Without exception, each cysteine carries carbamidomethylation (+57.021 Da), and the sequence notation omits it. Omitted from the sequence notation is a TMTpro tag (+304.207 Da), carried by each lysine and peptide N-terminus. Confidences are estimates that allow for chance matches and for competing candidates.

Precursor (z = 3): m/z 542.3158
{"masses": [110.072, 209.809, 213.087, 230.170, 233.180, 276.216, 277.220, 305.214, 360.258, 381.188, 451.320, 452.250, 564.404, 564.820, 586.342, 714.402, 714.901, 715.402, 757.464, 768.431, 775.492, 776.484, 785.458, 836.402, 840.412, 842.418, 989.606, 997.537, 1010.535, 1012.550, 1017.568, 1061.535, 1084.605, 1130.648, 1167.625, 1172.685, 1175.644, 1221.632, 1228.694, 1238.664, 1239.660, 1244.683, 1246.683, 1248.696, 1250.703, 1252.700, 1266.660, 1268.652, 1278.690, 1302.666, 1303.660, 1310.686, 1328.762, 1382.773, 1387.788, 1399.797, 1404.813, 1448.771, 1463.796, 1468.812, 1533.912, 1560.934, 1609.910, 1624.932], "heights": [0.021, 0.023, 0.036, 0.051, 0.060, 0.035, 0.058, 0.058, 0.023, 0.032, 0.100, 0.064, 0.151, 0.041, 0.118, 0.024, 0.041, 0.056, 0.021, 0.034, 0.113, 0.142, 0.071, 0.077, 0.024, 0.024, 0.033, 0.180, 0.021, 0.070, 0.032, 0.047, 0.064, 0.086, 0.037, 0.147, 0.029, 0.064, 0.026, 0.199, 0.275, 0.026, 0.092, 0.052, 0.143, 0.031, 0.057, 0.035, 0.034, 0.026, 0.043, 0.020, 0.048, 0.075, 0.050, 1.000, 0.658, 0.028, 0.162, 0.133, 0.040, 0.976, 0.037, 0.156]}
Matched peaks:
- 451.320: y1 +K
- 564.404: y2 +L
- 776.484: y4 +PD
- 989.606: y6 +GR
- 452.250: b1 +M(ox)
- 1061.535: b7
- 785.458: b5-CH4SO
- 997.537: b7-CH4SO
- 1624.932: precursor
- 305.214: intact tag
ID: M(ox)PSGRPDLK [probable, 90%]
Mods: oxidation on M1; Monoisotopic mass: 1623.9264 Da; Precursor error: -0.5 ppm; Explained intensity: 15%; Bond coverage: 5 of 8; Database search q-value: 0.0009; Neutral mass: 1623.926 Da

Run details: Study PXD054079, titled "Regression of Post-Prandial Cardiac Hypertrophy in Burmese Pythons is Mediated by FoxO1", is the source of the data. The sample under study is from Python bivittatus. The study asks how post-prandial cardiac hypertrophy in Burmese pythons regresses during fasting after a meal. Python ventricular tissue from several feeding timepoints (2 pythons per timepoint, 2 preparations per ventricle) was profiled by TMT-based proteomics alongside transcriptomics, and FoxO1 function was tested in cultured cardiomyocytes treated with post-fed python plasma. Recorded for this sample: material: heart ventricle tissue; mixed: pooled feeding timepoints (TMT multiplex). enzyme=trypsin. Acquisition was done on Q Exactive HF-X. Note that fragments of known charge are reported as if singly charged.